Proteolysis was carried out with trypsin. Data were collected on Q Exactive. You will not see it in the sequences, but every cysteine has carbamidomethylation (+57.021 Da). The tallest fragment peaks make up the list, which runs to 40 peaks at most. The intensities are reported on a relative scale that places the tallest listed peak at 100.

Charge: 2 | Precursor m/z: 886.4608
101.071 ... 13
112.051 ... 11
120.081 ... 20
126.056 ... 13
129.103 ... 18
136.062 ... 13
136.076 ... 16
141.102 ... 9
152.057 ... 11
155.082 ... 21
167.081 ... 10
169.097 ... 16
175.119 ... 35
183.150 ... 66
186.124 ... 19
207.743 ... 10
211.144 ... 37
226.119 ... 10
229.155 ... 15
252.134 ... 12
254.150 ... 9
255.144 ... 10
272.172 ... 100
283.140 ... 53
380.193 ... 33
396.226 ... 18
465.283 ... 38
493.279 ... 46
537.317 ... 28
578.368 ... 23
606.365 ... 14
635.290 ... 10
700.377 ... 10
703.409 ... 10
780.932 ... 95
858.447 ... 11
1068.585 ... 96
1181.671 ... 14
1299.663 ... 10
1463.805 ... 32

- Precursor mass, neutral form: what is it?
  Computed: 1770.907 Da. Method: (m/z − 1.00728) × 2.

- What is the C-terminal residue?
  Arginine [R].

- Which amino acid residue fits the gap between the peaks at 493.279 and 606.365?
  The peaks are 113.086 apart, matching leucine or isoleucine (L/I) with residue mass 113.084.

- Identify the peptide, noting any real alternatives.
  LPPGQLPLSAYPVS(ph)PR (confidence 0.99)

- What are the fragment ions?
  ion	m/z
Q immonium	101.071
Y immonium	136.076
int. PG	155.082
y1+	175.119
a2+	183.150
b2+	211.144
int. PPG	252.134
y2-NH3+	255.144
y2+	272.172
int. PGQ	283.140
int. PPGQ	380.193
int. PGQL	396.226
a5+	465.283
b5+	493.279
y5-H3PO4+	537.317
a6+	578.368
b6+	606.365
y5+	635.290
y6-H3PO4+	700.377
b7+	703.409
y15-H3PO4++	780.932
y8-H3PO4+	858.447
y10-H3PO4+	1068.585
y11-H3PO4+	1181.671
y14-H3PO4+	1463.805

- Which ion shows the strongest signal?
  m/z 272.172, ion y2+, the last 2 residues (PR), charge 1+.

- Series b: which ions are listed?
  b2, b5, b6 and b7.